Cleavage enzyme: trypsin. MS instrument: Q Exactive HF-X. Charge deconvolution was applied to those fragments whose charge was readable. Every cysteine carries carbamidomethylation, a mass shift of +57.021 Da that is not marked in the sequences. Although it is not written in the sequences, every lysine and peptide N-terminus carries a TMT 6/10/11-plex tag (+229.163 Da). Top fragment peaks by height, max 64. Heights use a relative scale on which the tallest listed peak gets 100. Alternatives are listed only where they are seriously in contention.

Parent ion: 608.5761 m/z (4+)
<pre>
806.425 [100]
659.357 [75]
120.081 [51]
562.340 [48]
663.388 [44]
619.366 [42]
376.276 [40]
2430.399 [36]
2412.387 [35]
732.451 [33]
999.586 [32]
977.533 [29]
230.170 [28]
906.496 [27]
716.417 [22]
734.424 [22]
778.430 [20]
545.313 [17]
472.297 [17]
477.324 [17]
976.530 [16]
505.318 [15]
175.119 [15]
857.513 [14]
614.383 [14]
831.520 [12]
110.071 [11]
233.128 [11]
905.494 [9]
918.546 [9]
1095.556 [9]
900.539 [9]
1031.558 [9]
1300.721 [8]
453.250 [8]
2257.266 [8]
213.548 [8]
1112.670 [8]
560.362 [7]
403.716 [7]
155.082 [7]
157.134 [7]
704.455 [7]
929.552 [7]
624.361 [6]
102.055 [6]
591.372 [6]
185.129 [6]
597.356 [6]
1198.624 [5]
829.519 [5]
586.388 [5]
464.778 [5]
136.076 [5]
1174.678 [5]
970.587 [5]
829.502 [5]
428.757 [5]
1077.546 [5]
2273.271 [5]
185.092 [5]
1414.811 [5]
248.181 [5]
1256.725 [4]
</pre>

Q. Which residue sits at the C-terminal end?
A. Lysine (K)

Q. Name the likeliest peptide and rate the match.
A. LEFIVSTGPYPSESAM(+15.99)TK
Est. probability: 99%

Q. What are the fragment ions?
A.
imm(F) 120.08
b3+ 619.37
y1+ 376.28
b4+ 732.45
cleaved tag 230.17
b2+ 472.30
y2+ 477.32
b5+ 831.52
b6+ 918.55
y8+ 1095.56
b6-H2O+ 900.54
y8-CH4SO+ 1031.56
y3-CH4SO+ 560.36
a4+ 704.46
y3+ 624.36
imm(E) 102.06
a3+ 591.37
imm(Y) 136.08
y8-H2O+ 1077.55